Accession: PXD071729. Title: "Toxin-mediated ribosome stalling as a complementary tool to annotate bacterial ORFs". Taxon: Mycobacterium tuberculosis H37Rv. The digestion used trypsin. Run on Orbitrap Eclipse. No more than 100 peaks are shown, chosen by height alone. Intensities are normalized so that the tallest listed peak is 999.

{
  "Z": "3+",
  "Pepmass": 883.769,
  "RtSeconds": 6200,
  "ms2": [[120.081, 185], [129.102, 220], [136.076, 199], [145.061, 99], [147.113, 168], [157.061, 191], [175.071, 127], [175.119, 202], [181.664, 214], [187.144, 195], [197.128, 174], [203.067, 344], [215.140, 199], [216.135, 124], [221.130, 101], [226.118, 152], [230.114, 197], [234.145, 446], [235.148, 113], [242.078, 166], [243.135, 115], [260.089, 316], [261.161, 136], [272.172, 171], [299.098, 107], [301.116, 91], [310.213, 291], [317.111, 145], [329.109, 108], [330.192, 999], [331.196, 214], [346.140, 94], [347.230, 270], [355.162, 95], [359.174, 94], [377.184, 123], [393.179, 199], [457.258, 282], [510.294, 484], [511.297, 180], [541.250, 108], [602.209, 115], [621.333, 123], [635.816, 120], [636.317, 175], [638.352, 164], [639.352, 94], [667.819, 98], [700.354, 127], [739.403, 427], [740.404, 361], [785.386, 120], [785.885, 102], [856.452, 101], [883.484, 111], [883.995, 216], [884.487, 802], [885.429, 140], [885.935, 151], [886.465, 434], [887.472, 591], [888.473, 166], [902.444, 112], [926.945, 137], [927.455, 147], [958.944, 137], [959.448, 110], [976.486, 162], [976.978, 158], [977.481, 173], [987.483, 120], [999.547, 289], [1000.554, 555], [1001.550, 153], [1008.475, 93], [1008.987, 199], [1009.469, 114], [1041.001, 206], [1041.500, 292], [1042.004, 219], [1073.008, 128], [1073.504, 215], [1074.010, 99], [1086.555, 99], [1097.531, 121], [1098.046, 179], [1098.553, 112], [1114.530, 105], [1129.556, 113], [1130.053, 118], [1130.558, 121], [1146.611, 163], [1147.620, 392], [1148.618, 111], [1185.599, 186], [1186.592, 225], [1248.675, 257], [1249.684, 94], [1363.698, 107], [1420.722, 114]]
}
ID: LTILEVM[Oxidation]AEAIDRPDEM[Oxidation]SPYAPR - fairly high, 90%
Mods: oxidation on M7 and oxidation on M17
Molecular formula: C114H185N29O39S2
Calculated monoisotopic mass: 2648.2826 Da
Backbone bonds with an ion: 4 of 22
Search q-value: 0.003
Source protein: Polyribonucleotide nucleotidyltransferase (pnp, P9WI57)
Neutral mass: 2648.285 Da
Residues the ladder does not order: L1-T2, I3-D12, R13-A21
Fragment assignments:
m/z 136.076: imm Y
m/z 175.119: y1
m/z 187.144: a2
m/z 197.128: b2-H2O
m/z 215.140: b2
m/z 272.172: y2
m/z 310.213: b3-H2O
m/z 635.816: y11-CH4SO++
m/z 636.317: y11-CH4SO++ M+1
m/z 667.819: y11++
m/z 902.444: y8-CH4SO
Probable co-eluting peptide: SDGSGDTFLFTQYLSK, charge 2, m/z 883.42; its peaks: y1 147.113, b2 203.067, y2 234.145, b3 260.089, y3 347.230, y4 510.294, y5 638.352, y6 739.403, y7 886.465, y8 999.547